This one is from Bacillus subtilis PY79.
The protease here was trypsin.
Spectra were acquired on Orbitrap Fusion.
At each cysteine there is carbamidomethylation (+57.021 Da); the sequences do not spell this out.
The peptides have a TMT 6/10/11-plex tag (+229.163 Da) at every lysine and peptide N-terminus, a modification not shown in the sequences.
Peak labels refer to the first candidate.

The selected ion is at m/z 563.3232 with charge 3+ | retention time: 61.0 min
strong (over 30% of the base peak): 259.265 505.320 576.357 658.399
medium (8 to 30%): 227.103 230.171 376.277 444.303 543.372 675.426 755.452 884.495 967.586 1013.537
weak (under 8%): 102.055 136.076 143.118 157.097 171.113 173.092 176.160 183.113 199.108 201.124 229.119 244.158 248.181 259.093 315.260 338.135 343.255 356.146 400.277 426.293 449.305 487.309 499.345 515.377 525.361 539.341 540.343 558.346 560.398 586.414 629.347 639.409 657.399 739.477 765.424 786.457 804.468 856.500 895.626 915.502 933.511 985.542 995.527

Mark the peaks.
y1 = 376.277, y2 = 505.320, y3 = 576.357, y4 = 675.426, y5 = 804.468, y6 = 933.511, b1 = 343.255, b2 = 444.303, b3 = 543.372, b4 = 658.399, b5 = 755.452, b6 = 884.495, b7 = 1013.537, y2-H2O = 487.309, y2-H2O++ = 244.158, y3-H2O = 558.346, y5-H2O = 786.457, y6-H2O = 915.502, b2-H2O = 426.293, b3-H2O = 525.361, b7-H2O = 995.527, a1 = 315.260, a3 = 515.377, a6 = 856.500, a7 = 985.542, internal VA-CO = 143.118, internal VA = 171.113, internal TV-H2O = 183.113, internal PE-CO = 199.108, internal TV = 201.124, internal PE = 227.103, internal EV = 229.119, internal EE = 259.093, internal PEE-H2O = 338.135, internal PEE = 356.146, E immonium = 102.055, intact tag = 230.171

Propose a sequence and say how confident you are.
  ITVDPEEVAEK - near certain, 99%

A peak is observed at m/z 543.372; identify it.
m/z 543.372 represents b3, namely the first 3 residues (ITV), charge 1+.

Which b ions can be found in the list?
b1, b2, b3, b4, b5, b6 and b7.

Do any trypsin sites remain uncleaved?
None present.